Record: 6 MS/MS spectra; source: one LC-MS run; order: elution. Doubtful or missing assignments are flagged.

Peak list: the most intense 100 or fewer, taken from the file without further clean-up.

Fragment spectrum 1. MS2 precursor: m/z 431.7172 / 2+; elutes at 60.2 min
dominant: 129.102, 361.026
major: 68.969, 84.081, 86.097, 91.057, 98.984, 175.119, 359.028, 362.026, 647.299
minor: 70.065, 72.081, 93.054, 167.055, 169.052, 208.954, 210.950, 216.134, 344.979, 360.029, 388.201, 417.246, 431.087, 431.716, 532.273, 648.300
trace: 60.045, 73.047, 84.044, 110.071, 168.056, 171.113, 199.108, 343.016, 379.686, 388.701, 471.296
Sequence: LTDDLER selected as M+1
Est. probability: 25%
Close rivals: KSSDPGGSK (10%)
The evidence is split between these peptides.
What each peak is (first sequence): y5 (647.299), y1 (175.119), immonium L/I (86.097), y4 (532.273), y3 (417.246), y5+i (648.300), immonium E-H2O (84.044)

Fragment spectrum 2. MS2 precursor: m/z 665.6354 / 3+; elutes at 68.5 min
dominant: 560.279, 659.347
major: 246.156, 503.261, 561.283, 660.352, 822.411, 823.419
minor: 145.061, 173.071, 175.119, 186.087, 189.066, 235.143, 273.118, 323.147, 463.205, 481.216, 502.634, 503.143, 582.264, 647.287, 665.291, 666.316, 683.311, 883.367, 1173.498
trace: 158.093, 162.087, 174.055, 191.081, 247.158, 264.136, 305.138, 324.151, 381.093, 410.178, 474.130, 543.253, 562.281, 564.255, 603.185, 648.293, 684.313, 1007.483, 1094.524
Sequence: unidentified

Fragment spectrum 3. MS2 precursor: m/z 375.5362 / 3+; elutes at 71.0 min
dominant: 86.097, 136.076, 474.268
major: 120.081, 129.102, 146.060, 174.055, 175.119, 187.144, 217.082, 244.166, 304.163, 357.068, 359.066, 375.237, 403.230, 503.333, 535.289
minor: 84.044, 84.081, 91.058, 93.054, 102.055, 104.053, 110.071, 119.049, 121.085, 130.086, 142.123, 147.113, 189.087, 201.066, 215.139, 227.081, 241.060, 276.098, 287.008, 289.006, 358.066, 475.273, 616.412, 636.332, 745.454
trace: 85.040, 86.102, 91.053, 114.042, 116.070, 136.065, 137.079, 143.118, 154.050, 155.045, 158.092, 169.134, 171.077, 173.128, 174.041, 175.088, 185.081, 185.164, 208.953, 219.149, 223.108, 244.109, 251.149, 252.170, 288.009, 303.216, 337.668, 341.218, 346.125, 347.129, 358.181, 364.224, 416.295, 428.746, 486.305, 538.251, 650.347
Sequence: YSEELSLKR
Est. probability: 90%
Close rivals: none
Monoisotopic mass: 1123.5873 Da
Intensity explained: 35%
What each peak is: immonium Y (136.076), immonium L/I (86.097), y1 (175.119), y4 (503.333), immonium K-NH3 (84.081), y6 (745.454), y5 (616.412), immonium E (102.055), immonium E-H2O (84.044), int(SEE) (346.125), immonium Y+i (137.079), y7-H2O^2 (428.746), y4-NH3 (486.305), y3 (416.295), a2 (223.108), y6-H2O^2 (364.224), y2 (303.216), y4^2 (252.170), y1-NH3 (158.092)

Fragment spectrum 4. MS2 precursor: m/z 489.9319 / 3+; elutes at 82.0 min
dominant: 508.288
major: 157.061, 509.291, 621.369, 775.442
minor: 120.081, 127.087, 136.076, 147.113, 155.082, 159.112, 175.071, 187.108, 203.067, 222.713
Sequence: unassigned

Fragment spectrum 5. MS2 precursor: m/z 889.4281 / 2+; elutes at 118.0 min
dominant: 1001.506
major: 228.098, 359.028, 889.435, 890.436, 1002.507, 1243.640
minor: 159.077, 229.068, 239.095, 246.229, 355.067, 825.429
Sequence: SASSAMELPNEMAQALK
Est. probability: 60%
Close rivals: none
What each peak is: y9 (1001.506), y9+i (1002.507), b3-H2O (228.098), y11 (1243.640), b2 (159.077)

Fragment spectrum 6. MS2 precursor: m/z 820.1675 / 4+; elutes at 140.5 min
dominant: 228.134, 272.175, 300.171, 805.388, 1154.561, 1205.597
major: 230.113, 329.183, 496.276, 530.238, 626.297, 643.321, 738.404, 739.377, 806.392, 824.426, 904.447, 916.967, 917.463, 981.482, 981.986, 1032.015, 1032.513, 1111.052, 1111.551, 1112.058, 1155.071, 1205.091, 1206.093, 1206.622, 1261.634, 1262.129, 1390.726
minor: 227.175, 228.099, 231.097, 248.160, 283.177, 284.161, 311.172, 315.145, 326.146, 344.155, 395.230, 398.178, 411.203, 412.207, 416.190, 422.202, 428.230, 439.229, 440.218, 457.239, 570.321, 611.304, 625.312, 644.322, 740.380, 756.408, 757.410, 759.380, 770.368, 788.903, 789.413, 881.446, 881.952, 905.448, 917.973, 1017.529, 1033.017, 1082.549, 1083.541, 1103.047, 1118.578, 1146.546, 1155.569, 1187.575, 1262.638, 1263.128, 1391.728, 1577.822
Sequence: no reliable match

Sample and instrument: The biological source of the sample is Caenorhabditis elegans. Enzyme used for proteolysis: trypsin. The peptide ions were fragmented by HCD; the mass spectrometer was Q Exactive HF.